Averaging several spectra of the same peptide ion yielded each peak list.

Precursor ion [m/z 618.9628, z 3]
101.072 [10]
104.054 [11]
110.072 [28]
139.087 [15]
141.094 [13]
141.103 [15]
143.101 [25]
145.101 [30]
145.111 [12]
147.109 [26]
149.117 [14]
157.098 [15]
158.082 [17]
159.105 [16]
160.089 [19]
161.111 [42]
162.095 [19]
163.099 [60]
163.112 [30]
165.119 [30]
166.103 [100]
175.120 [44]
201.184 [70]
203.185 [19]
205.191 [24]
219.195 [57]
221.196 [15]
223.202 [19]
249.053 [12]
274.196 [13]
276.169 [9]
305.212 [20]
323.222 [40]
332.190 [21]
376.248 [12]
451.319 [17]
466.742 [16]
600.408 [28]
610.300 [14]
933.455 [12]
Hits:
#1 [iTRAQ8plex]-SRDPGDSAEMMQAR: 0.90
PTMs: an iTRAQ 8-plex tag on the N-terminus
Molecular formula: C66[13C]7H123N24[15N]O27S2
Bond coverage: 4 of 13
Protein match: 23S rRNA (guanine(745)-N(1))-methyltransferase (rlmA, P36999)
Protein's organism: Escherichia coli
Order not fixed by the main ion series: S1-D3, P4-D6, S7-E9, M10-A13
Peaks accounted for:
175.12 y1
332.19 b3++
466.74 b6++
610.30 b9++
101.07 Q immonium
104.05 M immonium
305.21 cleaved tag

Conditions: Sample organism: Escherichia coli. Fragmentation = HCD.